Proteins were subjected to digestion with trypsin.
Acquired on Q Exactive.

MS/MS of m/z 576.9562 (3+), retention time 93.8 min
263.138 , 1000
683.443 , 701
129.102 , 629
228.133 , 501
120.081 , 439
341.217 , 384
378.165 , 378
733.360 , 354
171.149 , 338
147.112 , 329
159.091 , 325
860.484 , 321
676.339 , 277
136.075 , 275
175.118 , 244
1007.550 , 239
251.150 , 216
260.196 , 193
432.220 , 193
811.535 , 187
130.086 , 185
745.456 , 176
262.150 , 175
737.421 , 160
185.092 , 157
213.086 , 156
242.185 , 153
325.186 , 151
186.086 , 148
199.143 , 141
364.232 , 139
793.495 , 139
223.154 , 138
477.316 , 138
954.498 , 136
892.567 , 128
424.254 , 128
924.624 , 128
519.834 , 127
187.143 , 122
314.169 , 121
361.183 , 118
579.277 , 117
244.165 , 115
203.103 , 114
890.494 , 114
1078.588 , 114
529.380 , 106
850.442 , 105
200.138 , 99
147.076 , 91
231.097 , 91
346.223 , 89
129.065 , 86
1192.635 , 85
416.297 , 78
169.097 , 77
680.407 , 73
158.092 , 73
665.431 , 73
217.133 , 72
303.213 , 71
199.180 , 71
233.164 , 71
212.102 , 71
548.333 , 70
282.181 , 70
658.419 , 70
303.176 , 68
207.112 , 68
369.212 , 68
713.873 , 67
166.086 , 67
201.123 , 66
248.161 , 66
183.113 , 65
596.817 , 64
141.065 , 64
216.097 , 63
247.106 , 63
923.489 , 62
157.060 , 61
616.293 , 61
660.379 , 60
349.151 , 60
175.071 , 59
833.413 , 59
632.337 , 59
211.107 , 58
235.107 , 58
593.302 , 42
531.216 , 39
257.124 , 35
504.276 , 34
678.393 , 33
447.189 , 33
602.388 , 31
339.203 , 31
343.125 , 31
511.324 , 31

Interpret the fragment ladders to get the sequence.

The precursor at m/z 576.9562 with charge 3+ has a neutral mass of 1727.847 Da.

y series (read from the C-terminus; start 19.018, water plus a proton):
y1 175.118: +156.100 = R
y2 303.213: +128.095 = K
y3 416.297: +113.084 = L/I
y4 529.380: +113.083 = L/I
y5 658.419: +129.039 = E
y6 745.456: +87.037 = S
y7 860.484: +115.028 = D
y8 1007.550: +147.066 = F
y9 1078.588: +71.038 = A
y10 1192.635: +114.047 = N
From the final y ion to the whole peptide (MH+): 536.22 = a gap of unknown composition

Partial sequence: {536.22}NAFDSELLKR. L = Leu or Ile.

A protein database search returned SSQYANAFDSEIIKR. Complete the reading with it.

536.22 = SSQYA (calculated 536.223)
Total: 1727.848 Da calculated, 1727.847 Da from the precursor.

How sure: 0.99
What each peak is: 175.118 y1, 303.213 y2, 416.297 y3, 529.380 y4, 658.419 y5, 745.456 y6, 860.484 y7, 1007.550 y8, 504.276 y8^2, 1078.588 y9, 1192.635 y10, 596.817 y10^2, 632.337 y11^2, 713.873 y12^2, 175.071 b2, 158.092 y1-NH3, 200.138 y3-NH3^2, 157.060 b2-H2O, 147.076 a2, 257.124 internal ANA, 349.151 internal YAN, 120.081 immonium F, 136.075 immonium Y